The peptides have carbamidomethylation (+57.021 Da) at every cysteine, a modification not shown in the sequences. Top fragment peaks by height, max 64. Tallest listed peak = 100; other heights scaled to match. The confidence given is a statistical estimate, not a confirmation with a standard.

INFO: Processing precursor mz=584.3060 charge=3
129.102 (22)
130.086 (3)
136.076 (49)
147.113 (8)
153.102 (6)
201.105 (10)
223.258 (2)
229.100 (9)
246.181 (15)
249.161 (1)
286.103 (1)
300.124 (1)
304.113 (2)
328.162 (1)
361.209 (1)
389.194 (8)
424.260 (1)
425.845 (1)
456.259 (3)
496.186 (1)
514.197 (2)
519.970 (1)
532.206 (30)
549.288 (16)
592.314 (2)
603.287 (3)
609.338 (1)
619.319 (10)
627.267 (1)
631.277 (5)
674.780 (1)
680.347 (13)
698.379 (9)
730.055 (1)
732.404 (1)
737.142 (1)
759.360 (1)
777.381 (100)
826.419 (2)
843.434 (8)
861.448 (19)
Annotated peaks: y1 +K at 147.113, y2 +V at 246.181, y3 +D at 361.209, y5 +ST at 549.288, y7 +PM at 777.381, y7 2+ at 389.194, b7 at 698.379, b8 +Y at 861.448, y1-H2O at 129.102, y1-NH3 at 130.086, b4-H2O at 424.260, b6-H2O at 609.338, b8-H2O at 843.434, int. PM-CO at 201.105, int. PM at 229.100, int. STD-H2O at 286.103, int. STD at 304.113, int. AQGA at 328.162, int. PMSTD at 532.206, int. PMSTDV at 631.277, imm(Y) at 136.076
Interpretation: ELKAQGAYIPMSTDVK
Probability: 90%
Elemental formula: C77H127N19O25S
Monoisotopic mass: 1749.8971 Da
Precursor error: -0.5 ppm
Bond coverage: 7 of 15
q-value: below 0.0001
Protein match: 30S ribosomal protein S26e (rps26e, A0A060HHC6)
Position in protein: 52-67
Measured neutral mass: 1749.896 Da

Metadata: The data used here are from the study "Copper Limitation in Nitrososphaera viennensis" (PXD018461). The analysed material came from Nitrososphaera viennensis EN76. Biomass filtered, bead-beating lysis, TRIzol protein extraction, methanol/acetone wash, in-solution Lys-C/trypsin digestion, desalting; 0.5 µg peptides on EASY-Spray C18, label-free DDA HCD on Q Exactive Plus. Experimental condition: strain: EN76; material: cells; treatment: copper limitation (TETA chelator); time: 13 days; extract: TRIzol protein extract. The protease used was trypsin. What were the spectra measured on? Q Exactive Plus. The peak lists were processed by MaxQuant, which moves fragments of known charge to their 1+ m/z.